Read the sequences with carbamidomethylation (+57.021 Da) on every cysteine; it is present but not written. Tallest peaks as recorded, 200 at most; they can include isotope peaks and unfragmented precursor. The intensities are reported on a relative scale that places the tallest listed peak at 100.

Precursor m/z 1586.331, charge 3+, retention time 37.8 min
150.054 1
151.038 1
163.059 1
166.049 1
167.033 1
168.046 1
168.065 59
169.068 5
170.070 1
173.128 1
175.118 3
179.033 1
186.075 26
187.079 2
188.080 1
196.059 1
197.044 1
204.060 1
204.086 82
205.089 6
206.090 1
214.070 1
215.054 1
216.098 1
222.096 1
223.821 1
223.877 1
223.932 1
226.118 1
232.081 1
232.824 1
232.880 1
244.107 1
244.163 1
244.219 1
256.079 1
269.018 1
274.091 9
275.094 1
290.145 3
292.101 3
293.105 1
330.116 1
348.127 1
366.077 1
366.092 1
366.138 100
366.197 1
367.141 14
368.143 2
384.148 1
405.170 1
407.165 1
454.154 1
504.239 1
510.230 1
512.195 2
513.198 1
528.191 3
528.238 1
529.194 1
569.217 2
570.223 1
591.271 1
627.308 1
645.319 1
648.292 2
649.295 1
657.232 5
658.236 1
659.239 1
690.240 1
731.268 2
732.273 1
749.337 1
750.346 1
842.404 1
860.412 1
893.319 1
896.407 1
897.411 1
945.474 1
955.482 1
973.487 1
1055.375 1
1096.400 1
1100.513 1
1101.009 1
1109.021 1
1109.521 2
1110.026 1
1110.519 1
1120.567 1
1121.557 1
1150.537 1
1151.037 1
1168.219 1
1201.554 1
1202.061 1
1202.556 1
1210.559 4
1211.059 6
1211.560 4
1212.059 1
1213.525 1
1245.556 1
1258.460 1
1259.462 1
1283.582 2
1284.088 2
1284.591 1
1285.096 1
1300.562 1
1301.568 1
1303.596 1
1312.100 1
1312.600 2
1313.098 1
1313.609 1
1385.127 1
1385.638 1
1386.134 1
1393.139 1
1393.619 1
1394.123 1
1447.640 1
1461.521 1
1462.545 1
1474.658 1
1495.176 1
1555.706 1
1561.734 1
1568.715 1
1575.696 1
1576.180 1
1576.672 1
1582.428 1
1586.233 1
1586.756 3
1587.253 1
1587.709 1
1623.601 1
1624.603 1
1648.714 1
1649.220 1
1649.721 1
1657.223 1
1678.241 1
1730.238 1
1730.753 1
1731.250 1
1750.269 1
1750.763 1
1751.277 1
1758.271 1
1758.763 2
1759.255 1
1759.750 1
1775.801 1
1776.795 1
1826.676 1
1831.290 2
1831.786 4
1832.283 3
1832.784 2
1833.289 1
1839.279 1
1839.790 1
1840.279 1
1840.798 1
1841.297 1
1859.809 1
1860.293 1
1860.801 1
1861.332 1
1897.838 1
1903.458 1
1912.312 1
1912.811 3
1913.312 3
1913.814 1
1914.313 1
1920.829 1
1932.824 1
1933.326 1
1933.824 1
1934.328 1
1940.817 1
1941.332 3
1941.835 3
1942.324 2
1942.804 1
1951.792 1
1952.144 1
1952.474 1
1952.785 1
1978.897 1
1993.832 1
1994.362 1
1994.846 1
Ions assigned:
168.065  HexNAc-2H2O oxonium
169.068  HexNAc-2H2O oxonium M+1
170.070  HexNAc-2H2O oxonium M+2
175.118  y1
186.075  HexNAc-H2O oxonium
187.079  HexNAc-H2O oxonium M+1
204.086  HexNAc oxonium
205.089  HexNAc oxonium M+1
206.090  HexNAc oxonium M+2
216.098  internal-SQ
290.145  y2
366.138  HexHexNAc oxonium
367.141  HexHexNAc oxonium M+1
368.143  HexHexNAc oxonium M+2
405.170  y3
512.195  HexHexNAcFuc oxonium
513.198  HexHexNAcFuc oxonium M+1
528.191  Hex2HexNAc oxonium
529.194  Hex2HexNAc oxonium M+1
648.292  y6
649.295  y6 M+1
749.337  y7
750.346  y7 M+1
896.407  y8
897.411  y8 M+1
1109.021  Y0^2+
1109.521  Y0^2+ M+1
1110.026  Y0^2+ M+2
1110.519  Y0^2+ M+3
1210.559  Y1^2+
1211.059  Y1^2+ M+1
1211.560  Y1^2+ M+2
1212.059  Y1^2+ M+3
1283.582  Y1+Fuc^2+
1284.088  Y1+Fuc^2+ M+1
1284.591  Y1+Fuc^2+ M+2
1285.096  Y1+Fuc^2+ M+3
1312.100  Y2^2+
1312.600  Y2^2+ M+1
1313.098  Y2^2+ M+2
1313.609  Y2^2+ M+3
Rank 1: SLGSGGSVSQLFSNFTGSVDDR plus an N-glycan near 2540 Da; its composition is open (probable)

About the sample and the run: Proteins were proteolysed with trypsin. The experiment used HCD for fragmentation.